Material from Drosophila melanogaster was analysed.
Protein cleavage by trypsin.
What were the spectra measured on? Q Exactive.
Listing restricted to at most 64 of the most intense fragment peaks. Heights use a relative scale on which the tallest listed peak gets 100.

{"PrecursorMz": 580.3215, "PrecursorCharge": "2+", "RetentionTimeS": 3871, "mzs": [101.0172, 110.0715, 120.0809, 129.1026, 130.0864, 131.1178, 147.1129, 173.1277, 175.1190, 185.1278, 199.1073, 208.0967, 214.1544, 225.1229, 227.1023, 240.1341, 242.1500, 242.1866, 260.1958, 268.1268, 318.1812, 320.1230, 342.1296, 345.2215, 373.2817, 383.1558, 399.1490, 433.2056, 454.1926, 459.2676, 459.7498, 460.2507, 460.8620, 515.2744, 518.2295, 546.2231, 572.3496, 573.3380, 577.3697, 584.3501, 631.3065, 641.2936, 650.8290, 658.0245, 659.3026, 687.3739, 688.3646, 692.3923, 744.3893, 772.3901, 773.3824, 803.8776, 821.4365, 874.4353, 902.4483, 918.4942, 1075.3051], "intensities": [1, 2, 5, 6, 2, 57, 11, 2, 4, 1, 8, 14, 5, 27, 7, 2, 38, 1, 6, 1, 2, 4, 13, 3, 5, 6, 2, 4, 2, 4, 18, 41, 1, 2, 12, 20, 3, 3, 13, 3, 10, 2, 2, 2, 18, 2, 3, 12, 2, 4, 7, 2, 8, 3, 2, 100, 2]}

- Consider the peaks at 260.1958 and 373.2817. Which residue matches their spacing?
  Measured gap 113.0859 versus residue mass 113.0841: a match to leucine or isoleucine (L/I).

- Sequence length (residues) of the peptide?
  The peptide has 10 residues.

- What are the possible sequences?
  LQPEDGFILK (0.99)

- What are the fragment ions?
  y8 918.4942, b2 242.1500, b2-NH3 225.1229, internal-PEDGF 546.2231, y8(2+) 459.7498, internal-PEDGFI 659.3026, y5 577.3697, internal-PED 342.1296, y6 692.3923, y1 147.1129, internal-PE-CO 199.1073, y7 821.4365, internal-PE 227.1023, y2 260.1958, y1-H2O 129.1026, imm F 120.0809, y3 373.2817, a2 214.1544, internal-DGF 320.1230, internal-DGFI 433.2056, y1-NH3 130.0864, internal-PEDG 399.1490, internal-GFI 318.1812, y2-H2O 242.1866

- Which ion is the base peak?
  Peak at m/z 918.4942, assigned y8: the last 8 residues (PEDGFILK), charge 1+.

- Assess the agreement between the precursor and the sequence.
  The theoretical m/z is 580.3215, which gives an error of 0.0 ppm.

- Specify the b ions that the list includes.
  b2.